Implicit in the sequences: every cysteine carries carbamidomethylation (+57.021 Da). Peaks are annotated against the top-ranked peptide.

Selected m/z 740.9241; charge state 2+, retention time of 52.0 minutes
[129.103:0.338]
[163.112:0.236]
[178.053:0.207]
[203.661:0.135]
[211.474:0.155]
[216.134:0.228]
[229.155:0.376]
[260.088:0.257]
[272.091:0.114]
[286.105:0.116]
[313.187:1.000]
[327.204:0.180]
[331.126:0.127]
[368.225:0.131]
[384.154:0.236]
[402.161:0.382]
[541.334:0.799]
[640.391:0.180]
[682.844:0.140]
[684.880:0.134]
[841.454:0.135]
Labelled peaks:
y2+ +PL	229.155
y5+ +PSK	541.334
b3+ +SGD	260.088
b4+ +A	331.126
b5+ +A	402.161
b5-H2O+	384.154
int SK	216.134
int PSK	313.187
int IVN	327.204
Proposed sequence: SGDAAIVNLVPSKPL
P(correct): 90%
PTMs: none
Molecular formula: C66H113N17O21
Theoretical neutral mass: 1479.8297 Da
Observed mass: 1479.834 Da
Residues the ladder does not order: S1-D3, I6-V10, P11-K13, P14-L15

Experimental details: The protease used was trypsin. These are HCD spectra acquired on Q Exactive.